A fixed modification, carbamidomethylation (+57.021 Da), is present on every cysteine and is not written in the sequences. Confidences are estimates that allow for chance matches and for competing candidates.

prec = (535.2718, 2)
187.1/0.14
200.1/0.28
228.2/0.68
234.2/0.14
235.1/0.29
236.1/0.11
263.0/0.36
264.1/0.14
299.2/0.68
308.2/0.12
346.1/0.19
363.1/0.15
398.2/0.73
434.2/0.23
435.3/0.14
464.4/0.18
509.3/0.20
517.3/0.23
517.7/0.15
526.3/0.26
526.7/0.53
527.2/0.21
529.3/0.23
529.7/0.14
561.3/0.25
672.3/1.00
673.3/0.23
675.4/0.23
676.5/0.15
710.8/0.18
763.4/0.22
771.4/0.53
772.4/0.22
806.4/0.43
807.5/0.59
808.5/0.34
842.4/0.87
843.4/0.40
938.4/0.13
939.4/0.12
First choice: NLAVYYGNR (near certain, 99%)
Molecular formula: C48H72N14O14
Calculated mass: 1068.5352 Da
Error: -5.8 ppm
Explained intensity: 56%
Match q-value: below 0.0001
Observed mass: 1068.529 Da
Explained peaks:
187.1/0.14 n/a
200.1/0.28 a2
228.2/0.68 b2
234.2/0.14 n/a
235.1/0.29 n/a
236.1/0.11 n/a
263.0/0.36 n/a
264.1/0.14 n/a
299.2/0.68 b3
308.2/0.12 n/a
346.1/0.19 y3
363.1/0.15 n/a
398.2/0.73 b4
434.2/0.23 n/a
435.3/0.14 n/a
464.4/0.18 n/a
509.3/0.20 y4
517.3/0.23 n/a
517.7/0.15 n/a
526.3/0.26 n/a
526.7/0.53 p-H2O^2
527.2/0.21 n/a
529.3/0.23 n/a
529.7/0.14 n/a
561.3/0.25 b5
672.3/1.00 y5
673.3/0.23 y5 M+1
675.4/0.23 n/a
676.5/0.15 n/a
710.8/0.18 n/a
763.4/0.22 b7-H2O
771.4/0.53 y6
772.4/0.22 y6 M+1
806.4/0.43 n/a
807.5/0.59 n/a
808.5/0.34 n/a
842.4/0.87 y7
843.4/0.40 y7 M+1
938.4/0.13 n/a
939.4/0.12 n/a

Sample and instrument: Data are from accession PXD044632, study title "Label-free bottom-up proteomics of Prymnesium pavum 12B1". Organism(s): Prymnesium parvum. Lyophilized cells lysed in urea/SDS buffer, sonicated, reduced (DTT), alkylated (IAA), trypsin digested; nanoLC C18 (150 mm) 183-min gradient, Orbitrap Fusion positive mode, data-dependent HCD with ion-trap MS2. The sample: strain: 12B1; material: lyophilized cell pellet; extract: tryptic peptides (urea/SDS lysate). Protease for the digest: trypsin. Recorded with CID fragmentation (instrument: Orbitrap Fusion). Fragment tolerance: 0.5 m/z.